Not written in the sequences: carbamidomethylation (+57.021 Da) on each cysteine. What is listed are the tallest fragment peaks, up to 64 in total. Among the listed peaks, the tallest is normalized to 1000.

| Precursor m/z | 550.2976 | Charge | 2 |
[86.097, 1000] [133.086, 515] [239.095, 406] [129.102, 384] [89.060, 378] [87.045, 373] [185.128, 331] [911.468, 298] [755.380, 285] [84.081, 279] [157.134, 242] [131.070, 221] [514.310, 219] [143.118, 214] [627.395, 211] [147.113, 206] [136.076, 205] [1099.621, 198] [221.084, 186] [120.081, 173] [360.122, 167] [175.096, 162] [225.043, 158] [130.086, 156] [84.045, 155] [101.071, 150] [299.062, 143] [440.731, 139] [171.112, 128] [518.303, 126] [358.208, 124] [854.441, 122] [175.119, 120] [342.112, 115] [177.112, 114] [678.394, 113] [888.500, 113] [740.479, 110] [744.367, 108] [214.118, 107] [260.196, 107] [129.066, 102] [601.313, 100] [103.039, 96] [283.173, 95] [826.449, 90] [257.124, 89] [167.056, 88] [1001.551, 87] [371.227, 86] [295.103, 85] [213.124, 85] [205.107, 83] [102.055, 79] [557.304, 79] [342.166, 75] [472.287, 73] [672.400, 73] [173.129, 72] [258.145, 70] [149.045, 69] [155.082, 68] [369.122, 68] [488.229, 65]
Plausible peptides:
1) (pyro)-QTM(ox)LLRPGGK: 0.99
Modified residues: cyclisation to pyroglutamate on the N-terminus and oxidation on M3; Formula: C47H82N14O14S; Calculated mass: 1098.5856 Da; Precursor error: -4.5 ppm; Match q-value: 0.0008; Species: Mus musculus
Annotation:
[86.097, 1000] [Imm-L/I] [133.086, 515] [?] [239.095, 406] [?] [129.102, 384] [y1-H2O+] [89.060, 378] [?] [87.045, 373] [?] [185.128, 331] [?] [911.468, 298] [?] [755.380, 285] [?] [84.081, 279] [Imm-K-NH3] [157.134, 242] [?] [131.070, 221] [?] [514.310, 219] [y5+] [143.118, 214] [?] [627.395, 211] [y6+] [147.113, 206] [y1+] [136.076, 205] [?] [1099.621, 198] [?] [221.084, 186] [?] [120.081, 173] [?] [360.122, 167] [b3+] [175.096, 162] [?] [225.043, 158] [?] [130.086, 156] [y1-NH3+] [84.045, 155] [a1+] [101.071, 150] [Imm-Q] [299.062, 143] [?] [440.731, 139] [?] [171.112, 128] [?] [518.303, 126] [precursor-CH4SO++] [358.208, 124] [y4+] [854.441, 122] [?] [175.119, 120] [?] [342.112, 115] [b3-H2O+] [177.112, 114] [?] [678.394, 113] [b6-CH4SO+] [888.500, 113] [?] [740.479, 110] [y7+] [744.367, 108] [?] [214.118, 107] [?] [260.196, 107] [?] [129.066, 102] [?] [601.313, 100] [?] [103.039, 96] [?] [283.173, 95] [?] [826.449, 90] [?] [257.124, 89] [?] [167.056, 88] [?] [1001.551, 87] [?] [371.227, 86] [?] [295.103, 85] [?] [213.124, 85] [?] [205.107, 83] [?] [102.055, 79] [?] [557.304, 79] [?] [342.166, 75] [?] [472.287, 73] [?] [672.400, 73] [?] [173.129, 72] [?] [258.145, 70] [?] [149.045, 69] [?] [155.082, 68] [?] [369.122, 68] [?] [488.229, 65] [?]

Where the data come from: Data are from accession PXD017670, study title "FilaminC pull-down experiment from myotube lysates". Species listed for the study: Homo sapiens and Mus musculus. The sample: strain: C2 myotubes; material: myotube lysate pull-down eluate (gel band). Protease used: trypsin. Mass spectrometer used: Q Exactive. Fragment m/z values are singly charged equivalents where a charge could be assigned, and as recorded otherwise.